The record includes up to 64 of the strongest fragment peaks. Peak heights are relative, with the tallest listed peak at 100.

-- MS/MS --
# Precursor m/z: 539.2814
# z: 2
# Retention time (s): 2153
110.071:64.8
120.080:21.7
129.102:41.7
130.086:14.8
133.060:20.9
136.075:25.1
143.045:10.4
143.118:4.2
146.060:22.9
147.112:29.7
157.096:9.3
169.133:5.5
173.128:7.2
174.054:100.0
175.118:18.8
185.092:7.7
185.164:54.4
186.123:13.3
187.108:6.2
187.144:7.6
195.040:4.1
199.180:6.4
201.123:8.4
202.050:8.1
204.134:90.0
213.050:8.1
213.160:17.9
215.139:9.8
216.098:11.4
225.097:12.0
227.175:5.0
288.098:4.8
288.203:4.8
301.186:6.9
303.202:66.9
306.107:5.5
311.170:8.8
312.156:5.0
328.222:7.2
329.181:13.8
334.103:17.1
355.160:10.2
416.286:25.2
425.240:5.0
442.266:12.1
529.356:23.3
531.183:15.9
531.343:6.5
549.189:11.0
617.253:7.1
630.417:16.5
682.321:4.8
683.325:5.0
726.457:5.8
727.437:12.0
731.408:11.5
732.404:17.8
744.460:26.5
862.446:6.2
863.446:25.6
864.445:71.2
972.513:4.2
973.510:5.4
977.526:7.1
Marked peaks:
y1-H2O 129.102
y1-NH3 130.086
y1 147.112
y2-H2O 186.123
y2-NH3 187.108
y2 204.134
y3 303.202
a2 306.107
int(NTL-H2O) 311.170
int(TLI) 328.222
int(NTL) 329.181
b2 334.103
y4 416.286
int(NTLI) 442.266
b4-H2O 531.183
b4 549.189
y6 630.417
y7-NH3 727.437
y7 744.460
Assignment: DW[+31.9898]NTLIVGK
Estimated confidence: 0.90
Mods: dioxidation on W2
Intensity explained: 38%
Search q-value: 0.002
Protein match: Protein arginine N-methyltransferase 5 (PRMT5, O14744)
Position in protein: 77-85
Measured neutral mass: 1076.548 Da
Stretches of unproven order: D1-W2

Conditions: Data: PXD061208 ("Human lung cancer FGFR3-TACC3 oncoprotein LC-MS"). The sample analysed here came from Homo sapiens. Sample conditions: strain: A549; material: cell lysate immunoprecipitate; genotype: FGFR3 overexpression; extract: anti-FLAG immunoprecipitation. Enzyme used for proteolysis: trypsin. The spectra come from Orbitrap Exploris 480, and fragmentation was by HCD.